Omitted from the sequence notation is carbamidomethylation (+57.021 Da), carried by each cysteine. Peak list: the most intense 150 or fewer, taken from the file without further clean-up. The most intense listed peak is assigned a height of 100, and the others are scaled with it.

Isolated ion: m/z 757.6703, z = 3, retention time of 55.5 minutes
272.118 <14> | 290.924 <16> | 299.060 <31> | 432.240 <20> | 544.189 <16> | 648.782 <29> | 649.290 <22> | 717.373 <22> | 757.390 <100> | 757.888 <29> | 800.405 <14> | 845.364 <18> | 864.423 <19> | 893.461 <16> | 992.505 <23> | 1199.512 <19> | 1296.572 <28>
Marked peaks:
| m/z | ion |
|---|---|
| 432.240 | y4 |
| 717.373 | y7 +GLD |
| 864.423 | y8 +M[Oxidation] |
| 1199.512 | y11 +DGY |
| 1296.572 | y12 +P |
| 648.782 | y12++ |
| 800.405 | y8-CH4SO |
Suggested sequence: TGTATDEEGIPDGYM[Oxidation]GLDVGEK
Probability correct: 0.60
Alternatives: none of these, probability 0.40
Observed mass: 2269.989 Da

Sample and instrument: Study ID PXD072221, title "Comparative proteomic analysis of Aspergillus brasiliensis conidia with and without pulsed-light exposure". The material is from Aspergillus brasiliensis CBS 101740. Experimental condition: strain: CBS 101740; material: conidia; treatment: pulsed light; dose: 1.24 J/cm2. Proteolysis: trypsin. Spectra were acquired on Q Exactive HF.